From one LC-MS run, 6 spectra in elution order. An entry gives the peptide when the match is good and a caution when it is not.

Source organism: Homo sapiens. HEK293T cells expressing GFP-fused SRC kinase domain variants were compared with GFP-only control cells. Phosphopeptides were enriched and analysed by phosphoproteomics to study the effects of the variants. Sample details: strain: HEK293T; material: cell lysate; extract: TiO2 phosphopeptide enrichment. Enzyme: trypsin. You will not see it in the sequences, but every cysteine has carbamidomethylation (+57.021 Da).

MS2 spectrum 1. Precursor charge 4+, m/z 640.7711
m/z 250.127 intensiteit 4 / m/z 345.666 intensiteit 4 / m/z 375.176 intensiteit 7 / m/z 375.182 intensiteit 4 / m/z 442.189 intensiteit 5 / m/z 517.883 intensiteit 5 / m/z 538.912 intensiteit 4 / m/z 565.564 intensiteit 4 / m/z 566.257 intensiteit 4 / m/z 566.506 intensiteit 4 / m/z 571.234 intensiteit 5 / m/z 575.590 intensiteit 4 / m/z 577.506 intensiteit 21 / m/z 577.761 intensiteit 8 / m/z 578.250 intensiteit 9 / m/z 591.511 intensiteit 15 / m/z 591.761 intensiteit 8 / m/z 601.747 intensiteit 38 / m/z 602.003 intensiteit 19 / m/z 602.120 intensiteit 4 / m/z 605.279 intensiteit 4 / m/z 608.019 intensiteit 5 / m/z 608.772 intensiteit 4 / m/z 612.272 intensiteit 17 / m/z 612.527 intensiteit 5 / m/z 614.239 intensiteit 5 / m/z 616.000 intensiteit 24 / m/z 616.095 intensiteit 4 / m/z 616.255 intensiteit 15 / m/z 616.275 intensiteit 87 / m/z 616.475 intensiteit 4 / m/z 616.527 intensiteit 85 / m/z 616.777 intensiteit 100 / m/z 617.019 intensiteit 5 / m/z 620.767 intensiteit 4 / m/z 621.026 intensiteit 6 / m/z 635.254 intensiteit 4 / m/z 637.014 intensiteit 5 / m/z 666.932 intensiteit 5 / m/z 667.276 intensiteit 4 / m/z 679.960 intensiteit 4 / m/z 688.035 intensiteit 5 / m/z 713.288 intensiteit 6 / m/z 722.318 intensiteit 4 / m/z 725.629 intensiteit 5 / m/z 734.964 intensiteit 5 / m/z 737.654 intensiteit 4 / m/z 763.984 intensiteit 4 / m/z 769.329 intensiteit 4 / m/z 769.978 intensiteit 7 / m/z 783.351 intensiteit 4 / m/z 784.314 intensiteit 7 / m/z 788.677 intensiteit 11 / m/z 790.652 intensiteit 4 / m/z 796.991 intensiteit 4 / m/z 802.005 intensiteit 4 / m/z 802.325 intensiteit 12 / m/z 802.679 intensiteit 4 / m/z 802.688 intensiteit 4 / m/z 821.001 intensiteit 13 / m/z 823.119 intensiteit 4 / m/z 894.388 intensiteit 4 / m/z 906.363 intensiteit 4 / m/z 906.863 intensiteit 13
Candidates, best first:
- VGPGNHGTEGSGGERHS[Phospho]DTDSDRR (50%)
- VGPGNHGTEGS[Phospho]GGERHSDTDSDRR (20%)
- VGPGNHGT[Phospho]EGSGGERHSDTDSDRR (15%)
Explained peaks (first sequence): 616.78 (parent-H3PO4++++ 2nd isotope) | 616.28 (parent-H3PO4++++) | 616.53 (parent-H3PO4++++ isotope) | 601.75 (y22++++) | 602.00 (y22++++ isotope) | 821.00 (y23+++) | 784.31 (y13++) | 571.23 (y15+++) | 666.93 (y18+++) | 442.19 (y10+++) | 614.24 (y16+++) | 375.18 (y6++) | 802.01 (y22+++) | 906.36 (b18++)

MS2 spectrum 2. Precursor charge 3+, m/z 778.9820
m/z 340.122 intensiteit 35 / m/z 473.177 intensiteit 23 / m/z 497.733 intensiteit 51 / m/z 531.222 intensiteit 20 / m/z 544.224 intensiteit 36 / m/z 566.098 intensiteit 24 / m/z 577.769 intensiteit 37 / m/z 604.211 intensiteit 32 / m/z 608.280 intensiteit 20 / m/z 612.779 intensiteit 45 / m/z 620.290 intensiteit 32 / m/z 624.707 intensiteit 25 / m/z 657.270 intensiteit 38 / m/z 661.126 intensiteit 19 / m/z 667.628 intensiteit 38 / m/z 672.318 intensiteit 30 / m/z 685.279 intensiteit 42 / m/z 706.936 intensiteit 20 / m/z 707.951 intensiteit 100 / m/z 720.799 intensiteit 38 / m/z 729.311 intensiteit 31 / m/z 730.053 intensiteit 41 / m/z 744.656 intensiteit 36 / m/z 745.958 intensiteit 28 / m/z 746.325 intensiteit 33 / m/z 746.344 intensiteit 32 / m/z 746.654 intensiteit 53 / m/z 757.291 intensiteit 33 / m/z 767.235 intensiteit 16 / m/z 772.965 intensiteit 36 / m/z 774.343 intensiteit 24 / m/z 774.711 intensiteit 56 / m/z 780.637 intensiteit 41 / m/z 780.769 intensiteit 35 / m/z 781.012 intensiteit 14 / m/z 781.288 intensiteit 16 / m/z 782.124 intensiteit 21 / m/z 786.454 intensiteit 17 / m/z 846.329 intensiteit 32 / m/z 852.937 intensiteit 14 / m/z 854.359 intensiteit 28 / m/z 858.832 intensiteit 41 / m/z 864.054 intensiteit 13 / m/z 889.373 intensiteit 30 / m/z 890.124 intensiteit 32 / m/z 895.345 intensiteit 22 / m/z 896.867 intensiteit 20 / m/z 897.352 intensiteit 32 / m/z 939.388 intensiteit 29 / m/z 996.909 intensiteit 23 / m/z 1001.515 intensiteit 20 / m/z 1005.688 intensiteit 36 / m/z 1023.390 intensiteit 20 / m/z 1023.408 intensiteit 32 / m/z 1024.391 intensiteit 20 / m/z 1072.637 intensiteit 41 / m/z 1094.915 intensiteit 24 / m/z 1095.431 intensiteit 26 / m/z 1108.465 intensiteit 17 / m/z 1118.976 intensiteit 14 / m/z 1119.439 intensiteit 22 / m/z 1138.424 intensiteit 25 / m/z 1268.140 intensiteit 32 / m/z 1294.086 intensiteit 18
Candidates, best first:
- VDEEATEKKS[Phospho]DGACDSPSSDK (80%)
- VDEEAT[Phospho]EKKSDGACDSPSSDK (5%)
Explained peaks (first sequence): 746.65 (parent-H3PO4+++ isotope) | 685.28 (b12++) | 720.80 (b13++) | 544.22 (b5+) | 746.33 (parent-H3PO4+++) | 1023.41 (y10+) | 620.29 (y6+) | 745.96 (y20+++) | 1138.42 (y11+) | 1094.92 (b20++) | 895.35 (y8+)

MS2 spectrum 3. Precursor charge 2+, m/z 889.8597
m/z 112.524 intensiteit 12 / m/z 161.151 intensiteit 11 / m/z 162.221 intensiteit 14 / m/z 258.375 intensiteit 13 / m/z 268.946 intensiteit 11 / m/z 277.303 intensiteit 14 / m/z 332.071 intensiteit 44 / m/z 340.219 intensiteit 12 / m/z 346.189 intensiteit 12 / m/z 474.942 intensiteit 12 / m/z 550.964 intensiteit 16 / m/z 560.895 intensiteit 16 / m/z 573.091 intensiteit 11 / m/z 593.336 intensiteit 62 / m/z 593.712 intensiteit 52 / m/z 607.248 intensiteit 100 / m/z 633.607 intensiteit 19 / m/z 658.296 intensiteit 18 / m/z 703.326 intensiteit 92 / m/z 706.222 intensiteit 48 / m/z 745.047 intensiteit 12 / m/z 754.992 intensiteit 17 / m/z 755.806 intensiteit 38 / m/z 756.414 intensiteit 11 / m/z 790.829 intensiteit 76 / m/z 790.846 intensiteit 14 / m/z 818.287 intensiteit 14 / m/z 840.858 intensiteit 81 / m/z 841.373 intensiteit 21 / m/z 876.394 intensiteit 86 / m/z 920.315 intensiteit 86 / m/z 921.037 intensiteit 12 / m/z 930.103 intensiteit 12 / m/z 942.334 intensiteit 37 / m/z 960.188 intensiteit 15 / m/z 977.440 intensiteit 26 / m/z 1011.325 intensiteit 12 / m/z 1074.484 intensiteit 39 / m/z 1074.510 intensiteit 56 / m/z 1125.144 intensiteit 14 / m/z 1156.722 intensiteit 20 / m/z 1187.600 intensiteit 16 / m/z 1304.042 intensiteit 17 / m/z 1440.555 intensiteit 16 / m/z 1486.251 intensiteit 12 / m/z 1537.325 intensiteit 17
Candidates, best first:
- [Gln->pyro-Glu]-QSAGPNS[Phospho]PTGGGGGGGSGGTR (45%)
- [Gln->pyro-Glu]-QS[Phospho]AGPNSPTGGGGGGGSGGTR (10%)
Explained peaks (first sequence): 607.25 (b7-H3PO4+) | 876.39 (y12+) | 840.86 (parent-H3PO4++) | 790.83 (y19++) | 1074.48 (y14+) | 942.33 (b10-H2O+) | 977.44 (y13+)

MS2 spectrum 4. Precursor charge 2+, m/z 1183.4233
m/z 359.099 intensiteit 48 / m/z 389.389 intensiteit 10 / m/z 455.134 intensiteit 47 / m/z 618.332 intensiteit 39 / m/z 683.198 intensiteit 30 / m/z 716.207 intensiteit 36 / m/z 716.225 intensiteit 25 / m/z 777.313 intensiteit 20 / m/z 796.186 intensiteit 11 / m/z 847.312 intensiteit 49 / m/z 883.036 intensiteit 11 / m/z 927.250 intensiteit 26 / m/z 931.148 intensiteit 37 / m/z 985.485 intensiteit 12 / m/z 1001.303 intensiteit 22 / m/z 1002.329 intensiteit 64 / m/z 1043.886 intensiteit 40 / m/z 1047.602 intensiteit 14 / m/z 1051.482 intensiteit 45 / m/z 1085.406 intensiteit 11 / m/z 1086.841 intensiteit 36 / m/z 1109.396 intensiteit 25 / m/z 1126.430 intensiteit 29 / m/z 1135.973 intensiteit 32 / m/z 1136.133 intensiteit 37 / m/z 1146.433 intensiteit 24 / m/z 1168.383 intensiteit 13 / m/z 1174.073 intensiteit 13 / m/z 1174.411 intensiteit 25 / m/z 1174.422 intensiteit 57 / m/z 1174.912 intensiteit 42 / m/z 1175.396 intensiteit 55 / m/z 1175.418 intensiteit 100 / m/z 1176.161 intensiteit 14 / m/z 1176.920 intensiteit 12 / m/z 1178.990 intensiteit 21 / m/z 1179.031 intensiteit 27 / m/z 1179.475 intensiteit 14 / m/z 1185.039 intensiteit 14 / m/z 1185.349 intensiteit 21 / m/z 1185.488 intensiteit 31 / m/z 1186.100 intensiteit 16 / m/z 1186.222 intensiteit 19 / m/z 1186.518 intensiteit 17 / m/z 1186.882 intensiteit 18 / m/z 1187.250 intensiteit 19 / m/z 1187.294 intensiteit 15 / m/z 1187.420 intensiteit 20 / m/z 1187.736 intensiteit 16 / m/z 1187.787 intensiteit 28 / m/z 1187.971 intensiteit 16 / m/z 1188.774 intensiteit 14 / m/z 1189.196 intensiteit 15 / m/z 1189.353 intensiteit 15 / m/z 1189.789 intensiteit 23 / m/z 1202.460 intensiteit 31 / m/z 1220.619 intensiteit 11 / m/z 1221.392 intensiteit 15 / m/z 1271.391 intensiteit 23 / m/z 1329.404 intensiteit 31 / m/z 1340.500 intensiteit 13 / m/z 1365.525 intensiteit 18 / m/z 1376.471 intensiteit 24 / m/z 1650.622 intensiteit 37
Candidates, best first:
- NM[Oxidation]GGPY[Phospho]GGGNYGPGGSGGSGGY[Phospho]GGR (50%)
- NM[Oxidation]GGPY[Phospho]GGGNYGPGGSGGS[Phospho]GGYGGR (10%)
Explained peaks (first sequence): 1175.42 (parent-NH3++ isotope) | 847.31 (y9+) | 359.10 (b4-NH3+) | 455.13 (int(GGPY[Phospho])) | 1174.91 (parent-NH3++) | 1043.89 (y23-H2O++) | 1650.62 (y19+) | 716.21 (b6+) | 1202.46 (y14+) | 1174.41 (parent-H2O++) | 1001.30 (b10+) | 1365.53 (y15+) | 1221.39 (b12+)

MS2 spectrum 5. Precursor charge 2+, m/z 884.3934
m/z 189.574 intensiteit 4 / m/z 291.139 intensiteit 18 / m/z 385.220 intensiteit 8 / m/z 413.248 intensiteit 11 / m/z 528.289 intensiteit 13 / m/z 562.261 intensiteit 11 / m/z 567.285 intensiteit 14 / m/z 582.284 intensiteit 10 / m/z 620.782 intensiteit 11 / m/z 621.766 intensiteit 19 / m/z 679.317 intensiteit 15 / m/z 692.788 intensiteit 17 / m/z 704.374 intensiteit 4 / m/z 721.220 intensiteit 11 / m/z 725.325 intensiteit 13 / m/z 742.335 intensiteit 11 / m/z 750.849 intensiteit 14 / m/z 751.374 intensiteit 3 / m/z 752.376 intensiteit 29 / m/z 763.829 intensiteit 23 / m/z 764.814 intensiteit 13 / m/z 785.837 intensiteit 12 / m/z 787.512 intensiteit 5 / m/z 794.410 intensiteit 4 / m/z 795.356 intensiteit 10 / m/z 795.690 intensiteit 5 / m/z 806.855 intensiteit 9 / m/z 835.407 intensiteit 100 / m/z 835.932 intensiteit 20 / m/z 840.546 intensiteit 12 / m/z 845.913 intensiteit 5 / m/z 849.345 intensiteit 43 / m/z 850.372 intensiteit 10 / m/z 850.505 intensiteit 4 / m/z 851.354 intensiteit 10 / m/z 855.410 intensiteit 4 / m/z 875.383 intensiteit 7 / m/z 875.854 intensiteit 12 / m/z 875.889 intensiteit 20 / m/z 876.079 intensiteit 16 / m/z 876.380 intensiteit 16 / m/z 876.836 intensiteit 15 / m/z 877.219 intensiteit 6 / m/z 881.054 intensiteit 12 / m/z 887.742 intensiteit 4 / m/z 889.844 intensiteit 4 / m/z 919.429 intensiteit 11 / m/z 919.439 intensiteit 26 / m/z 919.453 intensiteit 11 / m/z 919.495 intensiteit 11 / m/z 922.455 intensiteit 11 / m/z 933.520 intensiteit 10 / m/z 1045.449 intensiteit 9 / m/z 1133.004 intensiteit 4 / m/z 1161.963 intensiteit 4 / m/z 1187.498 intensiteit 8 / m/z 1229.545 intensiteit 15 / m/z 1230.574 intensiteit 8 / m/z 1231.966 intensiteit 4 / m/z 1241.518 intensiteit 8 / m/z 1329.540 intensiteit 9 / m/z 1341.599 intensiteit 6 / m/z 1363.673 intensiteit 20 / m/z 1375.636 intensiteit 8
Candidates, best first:
- VAAAAGSGPS[Phospho]PPGSPGHDR (55%)
- VAAAAGS[Phospho]GPSPPGSPGHDR (30%)
Explained peaks (first sequence): 835.41 (parent-H3PO4++) | 849.35 (b10+) | 919.44 (y9+) | 763.83 (y16++) | 875.89 (parent-NH3++) | 692.79 (y14++) | 1229.55 (y13-H3PO4+) | 679.32 (y15-H3PO4++) | 567.29 (b8-H2O+) | 725.33 (y7+) | 1187.50 (b14+) | 875.38 (parent-H2O++) | 1341.60 (b16+) | 751.37 (b10-H3PO4+)

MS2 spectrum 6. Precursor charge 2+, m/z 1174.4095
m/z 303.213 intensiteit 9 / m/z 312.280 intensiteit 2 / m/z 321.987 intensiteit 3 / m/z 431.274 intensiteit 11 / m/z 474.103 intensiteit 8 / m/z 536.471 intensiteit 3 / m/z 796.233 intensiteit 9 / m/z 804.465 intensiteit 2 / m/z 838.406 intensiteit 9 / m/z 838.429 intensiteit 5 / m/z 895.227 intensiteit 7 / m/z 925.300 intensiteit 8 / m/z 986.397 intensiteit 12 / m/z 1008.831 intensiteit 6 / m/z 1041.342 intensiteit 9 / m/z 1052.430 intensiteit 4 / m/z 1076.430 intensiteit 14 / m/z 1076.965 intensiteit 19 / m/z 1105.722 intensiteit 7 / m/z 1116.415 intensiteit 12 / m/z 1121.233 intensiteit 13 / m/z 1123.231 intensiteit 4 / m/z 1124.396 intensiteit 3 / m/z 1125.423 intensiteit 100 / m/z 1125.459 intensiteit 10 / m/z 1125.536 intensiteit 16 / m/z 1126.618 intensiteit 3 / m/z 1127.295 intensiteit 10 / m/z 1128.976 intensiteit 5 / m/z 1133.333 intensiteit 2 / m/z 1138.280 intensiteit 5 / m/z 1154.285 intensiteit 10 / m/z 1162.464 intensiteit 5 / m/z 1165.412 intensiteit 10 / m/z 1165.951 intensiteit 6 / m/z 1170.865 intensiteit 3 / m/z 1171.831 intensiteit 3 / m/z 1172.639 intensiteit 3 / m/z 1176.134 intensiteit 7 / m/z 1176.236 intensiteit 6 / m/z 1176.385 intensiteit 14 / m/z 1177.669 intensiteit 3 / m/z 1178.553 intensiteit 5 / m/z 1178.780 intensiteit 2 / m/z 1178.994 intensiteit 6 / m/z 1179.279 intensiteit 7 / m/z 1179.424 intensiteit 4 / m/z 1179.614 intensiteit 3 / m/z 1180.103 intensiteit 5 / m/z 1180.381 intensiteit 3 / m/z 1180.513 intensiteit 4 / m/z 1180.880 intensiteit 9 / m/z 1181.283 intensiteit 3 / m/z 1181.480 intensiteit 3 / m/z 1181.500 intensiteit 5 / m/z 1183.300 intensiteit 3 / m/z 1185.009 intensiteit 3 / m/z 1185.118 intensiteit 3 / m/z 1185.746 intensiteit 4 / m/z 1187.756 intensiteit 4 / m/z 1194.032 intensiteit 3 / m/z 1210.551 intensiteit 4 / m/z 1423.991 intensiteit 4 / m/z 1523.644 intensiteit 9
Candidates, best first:
- S[Phospho]LDSDES[Phospho]EDEEDDYQQKR (70%)
- S[Phospho]LDS[Phospho]DESEDEEDDYQQKR (10%)
- SLDS[Phospho]DES[Phospho]EDEEDDYQQKR (5%)
Explained peaks (first sequence): 1125.42 (parent-H3PO4++) | 431.27 (y3+) | 1165.41 (parent-H2O++) | 1523.64 (y12-H3PO4+) | 303.21 (y2+) | 796.23 (b7-H3PO4+) | 925.30 (b8-H3PO4+) | 1138.28 (b9+) | 1210.55 (y9+)